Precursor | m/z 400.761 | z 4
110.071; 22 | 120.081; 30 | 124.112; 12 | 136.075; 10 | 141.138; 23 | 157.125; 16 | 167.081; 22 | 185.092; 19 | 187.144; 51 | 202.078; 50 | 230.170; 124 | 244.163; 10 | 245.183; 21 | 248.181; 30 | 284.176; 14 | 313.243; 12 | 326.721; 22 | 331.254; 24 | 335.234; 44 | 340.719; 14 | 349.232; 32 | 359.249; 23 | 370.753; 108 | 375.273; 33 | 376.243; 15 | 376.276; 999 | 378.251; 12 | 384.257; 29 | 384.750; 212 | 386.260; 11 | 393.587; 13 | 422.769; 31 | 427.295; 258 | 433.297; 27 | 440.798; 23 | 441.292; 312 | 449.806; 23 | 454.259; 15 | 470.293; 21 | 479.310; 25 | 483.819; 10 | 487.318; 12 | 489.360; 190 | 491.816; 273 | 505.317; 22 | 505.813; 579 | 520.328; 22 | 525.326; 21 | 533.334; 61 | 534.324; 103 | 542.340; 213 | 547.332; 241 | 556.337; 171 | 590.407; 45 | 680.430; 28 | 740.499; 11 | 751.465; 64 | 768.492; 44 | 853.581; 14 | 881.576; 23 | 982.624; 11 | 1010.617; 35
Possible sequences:
* (tmt)-TRPIALETLK(tmt) 0.99
Modifications: a TMT 6/10/11-plex tag on the N-terminus and a TMT 6/10/11-plex tag on K10
Elemental formula: C67[13C]8H132N16[15N]2O19
Calculated monoisotopic mass: 1599.0125 Da
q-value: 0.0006
From protein: Tryptophan--tRNA ligase (trpS, A0A411DNV6)
Measured neutral mass: 1599.015 Da
Order not shown by the fragments: T1-R2, P3-I4
Identified fragments: 376.276 y1 | 505.813 b7^2 | 441.292 b6^2 | 547.332 b8-H2O^2 | 384.750 b5^2 | 489.360 y2 | 556.337 b8^2 | 230.170 cleaved tag | 751.465 b5-NH3 | 590.407 y3 | 768.492 b5 | 1010.617 b7 | 349.232 b4^2 | 680.430 b4-NH3 | 359.249 y1-NH3 | 881.576 b6 | 470.293 b2-NH3 | 245.183 y2^2 | 853.581 a6 | 284.176 b3-NH3^2 | 340.719 b4-NH3^2 | 487.318 b2 | 740.499 a5 | 982.624 a7 | 244.163 b2^2

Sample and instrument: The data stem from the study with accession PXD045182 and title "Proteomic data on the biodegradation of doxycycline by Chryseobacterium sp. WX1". Taxon: Chryseobacterium sp. P567. Proteolysis: trypsin. Setup: Orbitrap Exploris 480, HCD.